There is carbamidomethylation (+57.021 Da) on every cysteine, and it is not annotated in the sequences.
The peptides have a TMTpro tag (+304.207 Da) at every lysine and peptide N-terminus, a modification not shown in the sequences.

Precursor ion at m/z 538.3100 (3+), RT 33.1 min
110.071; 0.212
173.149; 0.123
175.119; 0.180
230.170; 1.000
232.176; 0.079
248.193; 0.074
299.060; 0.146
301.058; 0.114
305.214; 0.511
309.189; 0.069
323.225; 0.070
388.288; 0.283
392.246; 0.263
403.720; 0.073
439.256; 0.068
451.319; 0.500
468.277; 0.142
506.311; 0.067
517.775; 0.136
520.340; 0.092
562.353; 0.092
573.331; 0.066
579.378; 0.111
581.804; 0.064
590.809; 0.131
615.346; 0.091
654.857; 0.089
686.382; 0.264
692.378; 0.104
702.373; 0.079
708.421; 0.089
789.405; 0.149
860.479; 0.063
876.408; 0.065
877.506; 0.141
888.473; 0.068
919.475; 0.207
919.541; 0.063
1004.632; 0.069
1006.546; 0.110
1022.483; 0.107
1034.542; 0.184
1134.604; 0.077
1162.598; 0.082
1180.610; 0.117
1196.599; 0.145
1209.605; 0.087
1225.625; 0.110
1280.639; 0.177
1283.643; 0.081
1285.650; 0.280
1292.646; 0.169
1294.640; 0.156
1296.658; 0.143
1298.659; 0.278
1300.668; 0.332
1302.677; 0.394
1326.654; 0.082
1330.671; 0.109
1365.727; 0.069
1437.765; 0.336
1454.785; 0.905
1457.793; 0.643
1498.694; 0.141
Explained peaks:
  451.319 y1
  579.378 y2
  708.421 y3
  403.720 b4(2+)
  1034.542 b6
  517.775 b6(2+)
  1162.598 b7
  581.804 b7(2+)
  1134.604 y7-H2O
  573.331 b2-NH3
  702.373 b3-NH3
  789.405 b4-NH3
  888.473 b5-NH3
  1006.546 a6
  305.214 cleaved tag
Candidate sequences:
1. REESVEQK	firm
Modified residues: only the fixed ones
Formula: C56[13C]14H119N15[15N]4O23
Precursor error: +0.3 ppm
Explained intensity: 20%
Protein's organism: Mus musculus
Precursor neutral mass: 1611.908 Da

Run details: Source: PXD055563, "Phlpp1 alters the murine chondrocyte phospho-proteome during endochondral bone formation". The sample analysed here came from Mus musculus. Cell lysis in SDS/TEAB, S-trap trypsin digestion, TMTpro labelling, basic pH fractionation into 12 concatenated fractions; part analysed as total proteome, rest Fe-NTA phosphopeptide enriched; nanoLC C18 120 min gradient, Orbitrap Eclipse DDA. Experimental condition: material: chondrocytes; extract: total protein (unenriched); fraction: 05. Proteolysis: trypsin.